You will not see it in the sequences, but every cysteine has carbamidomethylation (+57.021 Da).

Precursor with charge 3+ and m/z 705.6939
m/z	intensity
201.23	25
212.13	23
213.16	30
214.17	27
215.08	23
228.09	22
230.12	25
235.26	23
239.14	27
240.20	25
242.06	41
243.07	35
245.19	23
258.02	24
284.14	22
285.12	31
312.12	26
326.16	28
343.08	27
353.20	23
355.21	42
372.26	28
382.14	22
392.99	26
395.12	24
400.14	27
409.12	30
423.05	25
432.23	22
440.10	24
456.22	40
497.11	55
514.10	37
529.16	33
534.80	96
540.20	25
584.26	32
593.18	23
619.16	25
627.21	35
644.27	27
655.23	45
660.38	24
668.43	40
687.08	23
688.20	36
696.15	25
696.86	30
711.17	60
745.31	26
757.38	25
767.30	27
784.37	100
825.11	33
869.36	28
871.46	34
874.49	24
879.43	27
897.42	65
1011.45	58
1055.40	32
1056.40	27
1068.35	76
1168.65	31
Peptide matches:
  IPDIVGHMEIMFNDATIAK, fairly confident
Modifications: none | Chemical formula: C94H151N23O28S2 | Calculated mass: 2114.0540 Da | Bonds covered: 6 of 18 | Source protein: D-alanyl-D-alanine carboxypeptidase DacB (dacB, P35150) | Residues the ladder does not order: P2-D3, I4-M8, I10-M11, F12-A15, T16-K19
Fragment assignments:
497.11: b9++
668.43: y18+++
627.21: y11++
326.16: b3+
879.43: y8+
619.16: b11++
432.23: y4+

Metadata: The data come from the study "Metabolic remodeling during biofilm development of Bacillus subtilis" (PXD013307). The sample was prepared from Bacillus subtilis subsp. subtilis NCIB 3610 = ATCC 6051 = DSM 10. The enzyme used for digestion was trypsin. Tandem mass spectra were obtained by HCD. Fragments were measured at unit resolution, so match them within 0.5 m/z.